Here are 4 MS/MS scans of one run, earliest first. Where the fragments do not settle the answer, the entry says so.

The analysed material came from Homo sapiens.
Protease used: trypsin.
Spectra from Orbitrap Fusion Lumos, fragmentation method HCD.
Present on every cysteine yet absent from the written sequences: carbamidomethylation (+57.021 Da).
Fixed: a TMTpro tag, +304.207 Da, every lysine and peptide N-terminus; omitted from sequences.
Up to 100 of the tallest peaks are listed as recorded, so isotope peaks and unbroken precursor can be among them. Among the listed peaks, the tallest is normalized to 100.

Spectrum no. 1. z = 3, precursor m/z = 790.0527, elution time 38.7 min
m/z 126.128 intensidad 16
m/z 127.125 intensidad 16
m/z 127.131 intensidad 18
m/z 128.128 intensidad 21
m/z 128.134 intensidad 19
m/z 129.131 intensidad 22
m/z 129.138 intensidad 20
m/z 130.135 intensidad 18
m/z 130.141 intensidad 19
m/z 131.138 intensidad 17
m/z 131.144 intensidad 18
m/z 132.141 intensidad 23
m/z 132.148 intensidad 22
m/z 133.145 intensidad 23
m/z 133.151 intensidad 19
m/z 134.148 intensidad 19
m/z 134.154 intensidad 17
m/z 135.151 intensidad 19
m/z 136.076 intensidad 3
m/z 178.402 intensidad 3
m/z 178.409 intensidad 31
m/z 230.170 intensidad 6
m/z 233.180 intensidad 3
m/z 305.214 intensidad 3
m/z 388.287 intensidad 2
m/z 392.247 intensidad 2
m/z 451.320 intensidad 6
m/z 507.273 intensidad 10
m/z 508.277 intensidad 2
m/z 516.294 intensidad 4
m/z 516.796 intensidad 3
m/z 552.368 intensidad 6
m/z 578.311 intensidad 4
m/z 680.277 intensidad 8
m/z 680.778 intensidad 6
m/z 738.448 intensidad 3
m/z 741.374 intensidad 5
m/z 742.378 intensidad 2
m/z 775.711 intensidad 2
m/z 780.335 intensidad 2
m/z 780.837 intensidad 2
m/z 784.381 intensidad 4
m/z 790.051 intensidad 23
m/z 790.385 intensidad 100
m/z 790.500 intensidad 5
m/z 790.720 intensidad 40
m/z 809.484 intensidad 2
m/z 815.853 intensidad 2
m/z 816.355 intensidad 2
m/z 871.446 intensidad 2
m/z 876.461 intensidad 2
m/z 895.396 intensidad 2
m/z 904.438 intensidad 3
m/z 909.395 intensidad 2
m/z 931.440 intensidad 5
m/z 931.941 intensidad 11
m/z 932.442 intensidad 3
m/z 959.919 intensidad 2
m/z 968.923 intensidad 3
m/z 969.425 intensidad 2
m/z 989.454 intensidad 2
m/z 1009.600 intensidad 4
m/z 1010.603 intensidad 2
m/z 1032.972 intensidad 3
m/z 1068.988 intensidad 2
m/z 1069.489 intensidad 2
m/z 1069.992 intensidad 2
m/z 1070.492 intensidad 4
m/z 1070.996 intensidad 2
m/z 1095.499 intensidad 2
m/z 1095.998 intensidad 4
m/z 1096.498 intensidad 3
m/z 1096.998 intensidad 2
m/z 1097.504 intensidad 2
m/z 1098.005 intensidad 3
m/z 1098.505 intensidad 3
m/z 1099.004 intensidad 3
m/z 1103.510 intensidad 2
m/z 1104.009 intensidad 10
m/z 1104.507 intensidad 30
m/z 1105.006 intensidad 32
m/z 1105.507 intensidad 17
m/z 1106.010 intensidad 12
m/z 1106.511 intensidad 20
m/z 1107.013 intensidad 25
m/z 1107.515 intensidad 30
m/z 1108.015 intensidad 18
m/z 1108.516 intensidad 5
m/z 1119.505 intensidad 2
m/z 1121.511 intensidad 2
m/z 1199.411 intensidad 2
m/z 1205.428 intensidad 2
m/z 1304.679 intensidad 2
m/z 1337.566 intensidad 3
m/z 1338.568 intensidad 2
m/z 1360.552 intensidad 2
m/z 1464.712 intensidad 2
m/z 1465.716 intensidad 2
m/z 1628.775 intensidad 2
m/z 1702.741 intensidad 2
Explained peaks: no ion series assigned
Match: unknown

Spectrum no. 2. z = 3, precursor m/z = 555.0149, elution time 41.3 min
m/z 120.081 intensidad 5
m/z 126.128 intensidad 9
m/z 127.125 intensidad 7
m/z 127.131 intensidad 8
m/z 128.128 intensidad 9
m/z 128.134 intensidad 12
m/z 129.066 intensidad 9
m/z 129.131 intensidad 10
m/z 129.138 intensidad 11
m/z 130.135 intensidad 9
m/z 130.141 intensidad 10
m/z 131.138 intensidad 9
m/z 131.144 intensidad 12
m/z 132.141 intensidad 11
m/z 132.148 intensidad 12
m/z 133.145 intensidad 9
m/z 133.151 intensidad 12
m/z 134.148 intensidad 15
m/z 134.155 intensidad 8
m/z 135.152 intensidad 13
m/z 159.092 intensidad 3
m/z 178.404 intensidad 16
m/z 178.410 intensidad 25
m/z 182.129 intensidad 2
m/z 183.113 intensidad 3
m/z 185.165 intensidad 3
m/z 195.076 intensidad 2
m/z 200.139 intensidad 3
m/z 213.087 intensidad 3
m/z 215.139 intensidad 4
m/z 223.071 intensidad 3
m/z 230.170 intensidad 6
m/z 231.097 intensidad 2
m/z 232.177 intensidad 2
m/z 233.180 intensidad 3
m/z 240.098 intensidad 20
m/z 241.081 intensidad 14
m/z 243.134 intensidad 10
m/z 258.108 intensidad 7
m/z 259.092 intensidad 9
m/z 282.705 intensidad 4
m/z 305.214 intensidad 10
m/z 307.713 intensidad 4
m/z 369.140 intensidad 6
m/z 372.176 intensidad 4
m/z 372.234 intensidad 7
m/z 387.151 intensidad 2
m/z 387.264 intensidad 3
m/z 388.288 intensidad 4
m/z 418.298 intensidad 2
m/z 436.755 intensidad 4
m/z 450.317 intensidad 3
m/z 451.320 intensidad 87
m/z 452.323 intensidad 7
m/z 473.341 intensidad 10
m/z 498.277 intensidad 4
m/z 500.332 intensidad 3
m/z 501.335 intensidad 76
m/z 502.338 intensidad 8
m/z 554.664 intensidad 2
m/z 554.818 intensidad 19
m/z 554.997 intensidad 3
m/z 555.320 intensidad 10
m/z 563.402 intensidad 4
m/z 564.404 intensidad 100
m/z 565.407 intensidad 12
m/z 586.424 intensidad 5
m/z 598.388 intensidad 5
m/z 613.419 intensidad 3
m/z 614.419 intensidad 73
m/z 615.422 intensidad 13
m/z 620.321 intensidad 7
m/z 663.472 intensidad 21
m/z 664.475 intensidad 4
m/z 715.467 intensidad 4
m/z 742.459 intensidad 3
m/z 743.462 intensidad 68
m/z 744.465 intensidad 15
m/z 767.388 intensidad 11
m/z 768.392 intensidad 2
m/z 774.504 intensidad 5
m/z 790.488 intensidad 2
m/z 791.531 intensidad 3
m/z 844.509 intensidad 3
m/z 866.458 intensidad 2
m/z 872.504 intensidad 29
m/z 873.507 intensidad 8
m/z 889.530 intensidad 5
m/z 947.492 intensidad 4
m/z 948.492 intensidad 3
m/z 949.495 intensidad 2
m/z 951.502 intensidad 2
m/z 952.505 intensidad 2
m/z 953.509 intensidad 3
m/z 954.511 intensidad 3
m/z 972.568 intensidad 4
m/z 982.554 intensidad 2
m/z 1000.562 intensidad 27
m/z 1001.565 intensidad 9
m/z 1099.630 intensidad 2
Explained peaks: 451.320 = y1+, 564.404 = y2+, 282.705 = y2++, 663.472 = y3+, 791.531 = y4+, 501.335 = b2+, 614.419 = b3+, 743.462 = b4+, 872.504 = b5+, 1000.562 = b6+, 1099.630 = b7+, 774.504 = y4-NH3+, 982.554 = b6-H2O+, 473.341 = a2+, 586.424 = a3+, 715.467 = a4+, 844.509 = a5+, 972.568 = a6+, 215.139 = int. LE-CO, 231.097 = int. EE-CO, 240.098 = int. EQ-H2O, 241.081 = int. EE-H2O, 243.134 = int. LE, 258.108 = int. EQ, 259.092 = int. EE, 369.140 = int. EEQ-H2O, 372.176 = int. LEE, 387.151 = int. EEQ, 305.214 = whole tag, 126.128 = tag reporter, 127.125 = tag reporter, 127.131 = tag reporter, 128.128 = tag reporter, 128.134 = tag reporter, 129.131 = tag reporter, 129.138 = tag reporter, 130.135 = tag reporter, 130.141 = tag reporter, 131.138 = tag reporter, 131.144 = tag reporter, 132.141 = tag reporter, 132.148 = tag reporter, 133.145 = tag reporter, 133.151 = tag reporter, 134.148 = tag reporter, 134.155 = tag reporter, 135.152 = tag reporter, 452.323 = y1+ isotope, 502.338 = b2+ isotope, 565.407 = y2+ isotope, 615.422 = b3+ isotope, 664.475 = y3+ isotope, 744.465 = b4+ isotope, 873.507 = b5+ isotope, 1001.565 = b6+ isotope
Match: PVLEEQVIK
Assignment confidence: 0.99
Close rivals: none close

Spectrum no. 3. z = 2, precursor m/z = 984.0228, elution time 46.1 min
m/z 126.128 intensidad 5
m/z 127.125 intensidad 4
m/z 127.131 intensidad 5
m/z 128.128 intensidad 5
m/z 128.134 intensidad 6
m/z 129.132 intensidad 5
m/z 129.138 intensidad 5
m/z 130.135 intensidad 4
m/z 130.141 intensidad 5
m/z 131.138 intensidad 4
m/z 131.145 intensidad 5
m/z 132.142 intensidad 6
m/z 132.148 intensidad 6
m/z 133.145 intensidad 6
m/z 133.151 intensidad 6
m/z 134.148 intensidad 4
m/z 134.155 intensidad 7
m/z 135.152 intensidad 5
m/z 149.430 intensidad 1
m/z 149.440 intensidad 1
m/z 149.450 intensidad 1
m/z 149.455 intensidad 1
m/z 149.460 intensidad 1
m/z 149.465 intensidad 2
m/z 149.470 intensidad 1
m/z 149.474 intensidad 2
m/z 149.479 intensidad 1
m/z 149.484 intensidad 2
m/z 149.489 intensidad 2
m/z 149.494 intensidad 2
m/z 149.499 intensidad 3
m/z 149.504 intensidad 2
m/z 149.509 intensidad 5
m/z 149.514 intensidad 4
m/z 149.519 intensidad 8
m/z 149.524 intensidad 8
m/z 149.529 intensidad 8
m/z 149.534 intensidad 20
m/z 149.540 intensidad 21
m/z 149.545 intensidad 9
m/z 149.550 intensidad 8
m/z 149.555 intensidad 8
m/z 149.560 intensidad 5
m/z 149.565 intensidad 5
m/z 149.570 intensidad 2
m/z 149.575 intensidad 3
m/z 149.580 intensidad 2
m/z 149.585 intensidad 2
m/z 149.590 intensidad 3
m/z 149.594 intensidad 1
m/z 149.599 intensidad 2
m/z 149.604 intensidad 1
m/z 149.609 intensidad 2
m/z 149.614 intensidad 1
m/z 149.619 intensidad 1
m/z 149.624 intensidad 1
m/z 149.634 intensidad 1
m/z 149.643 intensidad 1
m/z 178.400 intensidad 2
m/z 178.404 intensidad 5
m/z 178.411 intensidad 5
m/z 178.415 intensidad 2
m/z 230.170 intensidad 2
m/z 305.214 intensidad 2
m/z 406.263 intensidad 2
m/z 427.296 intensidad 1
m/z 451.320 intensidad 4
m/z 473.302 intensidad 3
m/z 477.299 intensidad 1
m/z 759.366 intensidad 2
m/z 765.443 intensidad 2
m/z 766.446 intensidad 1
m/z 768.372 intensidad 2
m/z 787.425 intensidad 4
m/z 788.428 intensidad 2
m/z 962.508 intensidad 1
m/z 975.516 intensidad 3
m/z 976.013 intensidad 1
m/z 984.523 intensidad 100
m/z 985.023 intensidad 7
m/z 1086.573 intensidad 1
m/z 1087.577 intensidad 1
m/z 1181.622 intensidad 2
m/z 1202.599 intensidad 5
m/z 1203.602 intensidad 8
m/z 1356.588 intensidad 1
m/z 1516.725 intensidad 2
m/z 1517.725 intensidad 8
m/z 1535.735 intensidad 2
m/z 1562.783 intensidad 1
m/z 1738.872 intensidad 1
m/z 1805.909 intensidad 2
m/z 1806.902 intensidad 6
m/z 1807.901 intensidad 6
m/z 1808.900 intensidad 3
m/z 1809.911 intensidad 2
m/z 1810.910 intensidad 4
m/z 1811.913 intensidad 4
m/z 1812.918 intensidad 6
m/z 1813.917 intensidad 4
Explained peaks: 451.320 = y1+, 765.443 = y5+, 1086.573 = y8+, 406.263 = b1+, 477.299 = b2+, 1202.599 = b8+, 1516.725 = b12+, 975.516 = parent-NH3++, 305.214 = whole tag, 126.128 = tag reporter, 127.125 = tag reporter, 127.131 = tag reporter, 128.128 = tag reporter, 128.134 = tag reporter, 129.132 = tag reporter, 129.138 = tag reporter, 130.135 = tag reporter, 130.141 = tag reporter, 131.138 = tag reporter, 131.145 = tag reporter, 132.142 = tag reporter, 132.148 = tag reporter, 133.145 = tag reporter, 133.151 = tag reporter, 134.148 = tag reporter, 134.155 = tag reporter, 135.152 = tag reporter, 766.446 = y5+ isotope, 976.013 = parent-NH3++ isotope, 1087.577 = y8+ isotope
Match: TAFQEALDAAGDK plus a sodium ion in place of a proton (+21.982 Da), site not determined
Assignment confidence: 0.40
Close rivals: none close

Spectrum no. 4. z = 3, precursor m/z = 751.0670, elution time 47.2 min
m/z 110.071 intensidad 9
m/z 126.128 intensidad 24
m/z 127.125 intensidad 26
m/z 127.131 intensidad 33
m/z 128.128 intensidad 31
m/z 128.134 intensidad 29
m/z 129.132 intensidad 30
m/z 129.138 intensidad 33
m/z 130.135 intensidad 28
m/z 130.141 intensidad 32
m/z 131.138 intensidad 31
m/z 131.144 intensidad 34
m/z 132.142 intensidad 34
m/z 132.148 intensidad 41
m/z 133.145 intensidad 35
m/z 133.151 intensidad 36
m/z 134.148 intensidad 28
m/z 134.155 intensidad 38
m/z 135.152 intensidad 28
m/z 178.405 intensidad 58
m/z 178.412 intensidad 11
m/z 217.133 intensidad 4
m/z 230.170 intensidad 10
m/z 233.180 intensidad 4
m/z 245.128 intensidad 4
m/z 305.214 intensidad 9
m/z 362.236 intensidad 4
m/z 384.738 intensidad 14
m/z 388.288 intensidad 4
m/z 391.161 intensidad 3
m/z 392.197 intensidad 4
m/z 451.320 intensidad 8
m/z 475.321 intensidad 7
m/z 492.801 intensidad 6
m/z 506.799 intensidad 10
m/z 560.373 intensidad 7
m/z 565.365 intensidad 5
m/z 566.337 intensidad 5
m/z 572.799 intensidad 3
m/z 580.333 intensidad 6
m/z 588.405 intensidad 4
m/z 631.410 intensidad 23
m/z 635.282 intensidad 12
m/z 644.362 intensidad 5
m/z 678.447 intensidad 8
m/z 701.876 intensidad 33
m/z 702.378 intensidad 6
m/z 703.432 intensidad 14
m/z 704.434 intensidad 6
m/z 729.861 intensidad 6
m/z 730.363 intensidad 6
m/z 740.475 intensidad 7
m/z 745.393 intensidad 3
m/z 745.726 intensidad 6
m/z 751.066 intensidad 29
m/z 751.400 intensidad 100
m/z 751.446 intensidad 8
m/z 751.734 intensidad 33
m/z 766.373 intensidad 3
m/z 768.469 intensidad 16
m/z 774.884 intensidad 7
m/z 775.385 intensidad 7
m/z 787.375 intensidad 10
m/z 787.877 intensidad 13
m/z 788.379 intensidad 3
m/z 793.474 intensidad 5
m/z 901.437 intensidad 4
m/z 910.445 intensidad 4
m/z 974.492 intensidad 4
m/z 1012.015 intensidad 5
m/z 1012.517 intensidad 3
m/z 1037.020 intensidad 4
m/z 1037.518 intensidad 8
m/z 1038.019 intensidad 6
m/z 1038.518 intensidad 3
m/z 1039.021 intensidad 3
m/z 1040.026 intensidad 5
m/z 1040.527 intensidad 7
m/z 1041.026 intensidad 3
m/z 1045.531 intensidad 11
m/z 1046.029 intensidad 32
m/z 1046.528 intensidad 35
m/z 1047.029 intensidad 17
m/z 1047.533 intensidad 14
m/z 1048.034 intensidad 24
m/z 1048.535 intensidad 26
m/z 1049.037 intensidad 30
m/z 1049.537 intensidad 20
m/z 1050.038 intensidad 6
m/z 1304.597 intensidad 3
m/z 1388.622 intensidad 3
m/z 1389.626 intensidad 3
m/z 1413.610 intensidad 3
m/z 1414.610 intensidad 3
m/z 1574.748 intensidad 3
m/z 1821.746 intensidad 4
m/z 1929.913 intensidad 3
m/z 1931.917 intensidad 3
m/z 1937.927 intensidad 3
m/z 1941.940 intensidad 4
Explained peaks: 451.320 = y1+, 565.365 = y2+, 678.447 = y3+, 793.474 = y4+, 774.884 = y11++, 362.236 = b1+, 475.321 = b2+, 588.405 = b3+, 703.432 = b4+, 766.373 = y11-NH3++, 751.066 = parent+++, 305.214 = whole tag, 126.128 = tag reporter, 127.125 = tag reporter, 127.131 = tag reporter, 128.128 = tag reporter, 128.134 = tag reporter, 129.132 = tag reporter, 129.138 = tag reporter, 130.135 = tag reporter, 130.141 = tag reporter, 131.138 = tag reporter, 131.144 = tag reporter, 132.142 = tag reporter, 132.148 = tag reporter, 133.145 = tag reporter, 133.151 = tag reporter, 134.148 = tag reporter, 134.155 = tag reporter, 135.152 = tag reporter, 704.434 = b4+ isotope, 775.385 = y11++ isotope
Match: GLLDQNGFTADDINK plus a sodium ion in place of a proton (+21.982 Da), site not determined
Assignment confidence: 0.40
Close rivals: none close